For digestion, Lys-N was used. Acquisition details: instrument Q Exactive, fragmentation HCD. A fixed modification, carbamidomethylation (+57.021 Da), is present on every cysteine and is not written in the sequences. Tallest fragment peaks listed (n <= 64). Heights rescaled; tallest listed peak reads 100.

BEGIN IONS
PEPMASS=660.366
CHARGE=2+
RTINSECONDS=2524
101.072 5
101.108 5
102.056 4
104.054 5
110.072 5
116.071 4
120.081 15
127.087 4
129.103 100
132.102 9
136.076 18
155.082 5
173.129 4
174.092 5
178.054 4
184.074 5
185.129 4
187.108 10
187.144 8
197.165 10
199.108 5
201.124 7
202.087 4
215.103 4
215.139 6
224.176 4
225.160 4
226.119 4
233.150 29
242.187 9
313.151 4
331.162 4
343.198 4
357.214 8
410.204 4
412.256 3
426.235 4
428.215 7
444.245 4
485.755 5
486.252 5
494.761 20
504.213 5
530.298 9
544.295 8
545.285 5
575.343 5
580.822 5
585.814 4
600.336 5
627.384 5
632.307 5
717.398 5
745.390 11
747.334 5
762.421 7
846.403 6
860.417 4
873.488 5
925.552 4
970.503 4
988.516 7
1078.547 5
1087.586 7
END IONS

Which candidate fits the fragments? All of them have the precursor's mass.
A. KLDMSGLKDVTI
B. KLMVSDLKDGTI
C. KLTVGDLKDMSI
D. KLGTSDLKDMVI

Option A, KLDMSGLKDVTI.

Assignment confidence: 0.98
Ion assignments:
* 101.108 = a(1)
* 104.054 = immonium M
* 132.102 = y(1)
* 215.139 = y(2)-H2O
* 224.176 = b(2)-H2O
* 225.160 = b(2)-NH3
* 233.150 = y(2)
* 242.187 = b(2)
* 343.198 = internal KDV
* 357.214 = b(3)
* 444.245 = internal KDVT
* 485.755 = b(9)-H2O²⁺
* 486.252 = b(9)-NH3²⁺
* 494.761 = b(9)²⁺
* 544.295 = b(10)²⁺
* 575.343 = y(5)
* 585.814 = b(11)-H2O²⁺
* 632.307 = b(6)
* 717.398 = a(7)
* 745.390 = b(7)
* 873.488 = b(8)
* 970.503 = b(9)-H2O
* 988.516 = b(9)
* 1078.547 = y(10)
* 1087.586 = b(10)